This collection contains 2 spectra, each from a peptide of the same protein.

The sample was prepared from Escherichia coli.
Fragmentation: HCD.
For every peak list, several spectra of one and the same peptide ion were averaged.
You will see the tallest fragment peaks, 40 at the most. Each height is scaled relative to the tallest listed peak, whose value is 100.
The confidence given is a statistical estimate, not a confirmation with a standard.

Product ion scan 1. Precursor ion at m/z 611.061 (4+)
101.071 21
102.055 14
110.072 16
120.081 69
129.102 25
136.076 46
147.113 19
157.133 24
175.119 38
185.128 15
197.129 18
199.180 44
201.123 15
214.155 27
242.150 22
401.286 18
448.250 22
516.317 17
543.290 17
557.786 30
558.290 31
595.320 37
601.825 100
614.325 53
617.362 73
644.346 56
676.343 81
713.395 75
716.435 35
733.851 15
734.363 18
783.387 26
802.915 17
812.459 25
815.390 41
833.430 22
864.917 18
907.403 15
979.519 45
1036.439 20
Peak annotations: 175.119 is y1 | 448.250 is y4 | 595.320 is y5 | 676.343 is y11++ | 733.851 is y12++ | 815.390 is y13++ | 864.917 is y14++ | 557.786 is y19++++ | 543.290 is b5 | 614.325 is b6 | 713.395 is b7 | 812.459 is b8 | 644.346 is y11-CH4SO++ | 783.387 is y13-CH4SO++ | 102.055 is imm(E) | 120.081 is imm(F) | 136.076 is imm(Y) | 734.363 is y12++ iso1
Leading candidate: GRTEVAVVYDPM[Oxidation]RNELFTATR
Match confidence: confident, 99%

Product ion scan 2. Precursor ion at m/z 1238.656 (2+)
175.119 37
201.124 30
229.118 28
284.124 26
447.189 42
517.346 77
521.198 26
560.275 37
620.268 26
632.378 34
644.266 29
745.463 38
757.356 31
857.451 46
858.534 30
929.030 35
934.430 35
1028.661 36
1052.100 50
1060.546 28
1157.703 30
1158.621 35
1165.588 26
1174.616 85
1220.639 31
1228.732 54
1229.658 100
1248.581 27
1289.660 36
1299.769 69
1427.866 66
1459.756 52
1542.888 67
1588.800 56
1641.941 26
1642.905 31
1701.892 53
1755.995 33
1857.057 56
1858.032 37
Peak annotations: 517.346 is y4 | 632.378 is y5 | 745.463 is y6 | 858.534 is y7 | 1028.661 is y9 | 1157.703 is y10 | 1228.732 is y11 | 1299.769 is y12 | 1427.866 is y13 | 1542.888 is y14 | 1641.941 is y15 | 1755.995 is y16 | 1857.057 is y17 | 929.030 is y17++ | 1052.100 is y19++ | 521.198 is b5 | 620.268 is b6 | 934.430 is b9 | 1248.581 is b12 | 1165.588 is b22++ | 857.451 is b17-H2O++ | 1229.658 is precursor-H2O++ | 201.124 is VT internal | 229.118 is ID internal | 1858.032 is y17 iso1
Leading candidate: GSNDFVTNVDKAAEAVIIDTIRK
Match confidence: confident, 99%

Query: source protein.
Nus factor SuhB (suhB, P0ADG4).

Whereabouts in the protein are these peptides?
GSNDFVTNVDKAAEAVIIDTIRK (35-57), GRTEVAVVYDPMRNELFTATR (109-129).

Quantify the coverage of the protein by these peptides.
16% coverage, from 44 of 267 residues.